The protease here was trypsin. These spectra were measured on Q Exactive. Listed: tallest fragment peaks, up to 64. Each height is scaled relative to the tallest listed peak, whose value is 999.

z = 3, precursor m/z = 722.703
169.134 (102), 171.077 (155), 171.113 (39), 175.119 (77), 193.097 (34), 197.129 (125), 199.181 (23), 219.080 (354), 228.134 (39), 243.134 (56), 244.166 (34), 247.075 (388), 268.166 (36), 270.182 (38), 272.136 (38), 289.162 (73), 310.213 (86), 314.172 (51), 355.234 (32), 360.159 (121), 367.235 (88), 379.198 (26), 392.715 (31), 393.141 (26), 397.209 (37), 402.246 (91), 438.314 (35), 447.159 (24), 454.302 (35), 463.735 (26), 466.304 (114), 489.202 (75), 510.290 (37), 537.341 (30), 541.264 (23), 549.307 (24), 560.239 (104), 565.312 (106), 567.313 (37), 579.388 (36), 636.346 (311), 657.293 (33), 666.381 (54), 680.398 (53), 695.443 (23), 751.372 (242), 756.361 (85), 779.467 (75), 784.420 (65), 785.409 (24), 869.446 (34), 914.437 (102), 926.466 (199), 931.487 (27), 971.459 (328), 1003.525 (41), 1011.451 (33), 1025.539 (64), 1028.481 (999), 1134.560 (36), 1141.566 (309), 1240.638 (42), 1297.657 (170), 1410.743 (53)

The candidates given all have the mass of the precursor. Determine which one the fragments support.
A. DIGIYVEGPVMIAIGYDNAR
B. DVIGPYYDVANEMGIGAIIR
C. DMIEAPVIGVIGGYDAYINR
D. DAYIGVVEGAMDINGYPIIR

C - DMIEAPVIGVIGGYDAYINR. The b and y ions that match come to 1 for A, 1 for B, 22 for C and 1 for D.

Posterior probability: 99%
Fragment matches:
m/z 175.12: y1+
m/z 289.16: y2+
m/z 402.25: y3+
m/z 565.31: y4+
m/z 636.35: y5+
m/z 751.37: y6+
m/z 914.44: y7+
m/z 971.46: y8+
m/z 1028.48: y9+
m/z 1141.57: y10+
m/z 1240.64: y11+
m/z 1297.66: y12+
m/z 1410.74: y13+
m/z 247.08: b2+
m/z 360.16: b3+
m/z 489.20: b4+
m/z 560.24: b5+
m/z 657.29: b6+
m/z 756.36: b7+
m/z 869.45: b8+
m/z 926.47: b9+
m/z 1025.54: b10+
m/z 272.14: y2-NH3+
m/z 1011.45: y9-NH3+
m/z 219.08: a2+
m/z 169.13: int PV-CO
m/z 171.11: int IG
m/z 197.13: int PV
m/z 228.13: int IN
m/z 243.13: int IE
m/z 268.17: int APV
m/z 270.18: int VIG
m/z 310.21: int PVI
m/z 314.17: int IEA
m/z 367.24: int PVIG
m/z 393.14: int GGYD
m/z 397.21: int EAPV
m/z 466.30: int PVIGV
m/z 579.39: int PVIGVI